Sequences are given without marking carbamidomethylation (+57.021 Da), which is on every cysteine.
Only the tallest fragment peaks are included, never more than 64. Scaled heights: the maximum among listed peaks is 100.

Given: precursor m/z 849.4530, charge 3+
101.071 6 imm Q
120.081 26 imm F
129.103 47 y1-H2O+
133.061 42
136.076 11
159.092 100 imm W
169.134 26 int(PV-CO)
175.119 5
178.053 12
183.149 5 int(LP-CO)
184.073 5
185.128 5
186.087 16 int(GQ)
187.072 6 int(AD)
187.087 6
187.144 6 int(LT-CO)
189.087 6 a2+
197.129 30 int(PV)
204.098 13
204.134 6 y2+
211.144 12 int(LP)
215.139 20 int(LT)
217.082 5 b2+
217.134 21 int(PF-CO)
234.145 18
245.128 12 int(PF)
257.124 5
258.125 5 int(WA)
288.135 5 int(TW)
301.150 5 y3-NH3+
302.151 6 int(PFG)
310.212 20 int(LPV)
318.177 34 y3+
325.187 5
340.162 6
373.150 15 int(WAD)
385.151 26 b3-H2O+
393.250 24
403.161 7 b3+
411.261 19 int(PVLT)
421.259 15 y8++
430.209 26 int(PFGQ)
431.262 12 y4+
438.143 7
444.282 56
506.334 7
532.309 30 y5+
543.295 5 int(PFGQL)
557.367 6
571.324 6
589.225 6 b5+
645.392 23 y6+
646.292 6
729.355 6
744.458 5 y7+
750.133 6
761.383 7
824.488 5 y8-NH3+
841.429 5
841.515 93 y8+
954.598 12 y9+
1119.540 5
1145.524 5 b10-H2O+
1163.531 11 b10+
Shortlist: {"DTWADFKPTTPFGQLPVLTINGK": "high, 99%"}
Modified residues: none | Elemental formula: C119H180N28O34 | Precursor mass error: +6.1 ppm | Matched intensity: 73% | Cleavages seen: 12 of 22 | Order not shown by the fragments: D1-T2, A4-D5, F6-T10, P11-Q14, G22-K23

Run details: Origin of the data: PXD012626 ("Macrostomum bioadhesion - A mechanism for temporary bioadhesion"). The sample was taken from Macrostomum lignano. Sample details: strain: DV1; material: tail tissue; extract: deglycosylated. Cleavage enzyme: trypsin. The fragmentation method was HCD, and the measurements were made on Q Exactive.